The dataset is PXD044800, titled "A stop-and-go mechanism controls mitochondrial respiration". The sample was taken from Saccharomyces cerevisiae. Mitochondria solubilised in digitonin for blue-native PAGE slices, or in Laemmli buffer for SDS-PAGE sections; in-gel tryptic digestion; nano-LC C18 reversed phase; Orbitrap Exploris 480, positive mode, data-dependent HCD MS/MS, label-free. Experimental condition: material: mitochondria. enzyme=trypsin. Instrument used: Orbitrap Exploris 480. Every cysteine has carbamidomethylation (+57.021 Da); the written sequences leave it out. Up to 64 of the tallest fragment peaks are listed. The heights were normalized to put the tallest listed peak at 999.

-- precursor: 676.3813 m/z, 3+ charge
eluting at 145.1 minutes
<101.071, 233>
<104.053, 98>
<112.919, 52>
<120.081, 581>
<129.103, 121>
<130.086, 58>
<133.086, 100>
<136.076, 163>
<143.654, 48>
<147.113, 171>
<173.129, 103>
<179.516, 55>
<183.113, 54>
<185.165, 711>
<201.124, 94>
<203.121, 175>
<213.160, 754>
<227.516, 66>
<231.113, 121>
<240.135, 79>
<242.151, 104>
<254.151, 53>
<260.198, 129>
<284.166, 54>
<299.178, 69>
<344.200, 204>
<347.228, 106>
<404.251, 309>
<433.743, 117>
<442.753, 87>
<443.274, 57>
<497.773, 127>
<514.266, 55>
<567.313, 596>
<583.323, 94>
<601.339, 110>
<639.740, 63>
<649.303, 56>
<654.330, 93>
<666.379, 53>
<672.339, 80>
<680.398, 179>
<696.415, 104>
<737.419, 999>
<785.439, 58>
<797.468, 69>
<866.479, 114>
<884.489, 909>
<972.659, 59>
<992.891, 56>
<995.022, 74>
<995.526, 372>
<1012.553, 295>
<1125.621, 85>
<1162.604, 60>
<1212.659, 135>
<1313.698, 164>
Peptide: LVMVGTLTSLQFGIYGSLK (almost certain, 99%)
Mods: none
Formula: C94H155N21O26S
Precursor error: +2.4 ppm
Cleavages seen: 16 of 18
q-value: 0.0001
From protein: Mitochondrial phosphate carrier protein (MIR1, P23641)
Protein positions: 277-295
Observed mass: 2026.122 Da
Order not fixed by the main ion series: L1-V2, G5-T6
Fragment matches:
147.113: y1
260.198: y2
347.228: y3
404.251: y4
567.313: y5
284.166: y5^2
680.398: y6
737.419: y7
884.489: y8
442.753: y8^2
1012.553: y9
1125.621: y10
1212.659: y11
1313.698: y12
213.160: b2
344.200: b3
443.274: b4
601.339: b6
129.103: y1-H2O
130.086: y1-NH3
866.479: y8-H2O
433.743: y8-H2O^2
995.526: y9-NH3
497.773: y9-H2O^2
583.323: b6-H2O
696.415: b7-H2O
797.468: b8-H2O
185.165: a2
173.129: int. SL-CO
183.113: int. SL-H2O
201.124: int. SL
242.151: int. LQ
101.071: immonium Q
104.053: immonium M
120.081: immonium F
136.076: immonium Y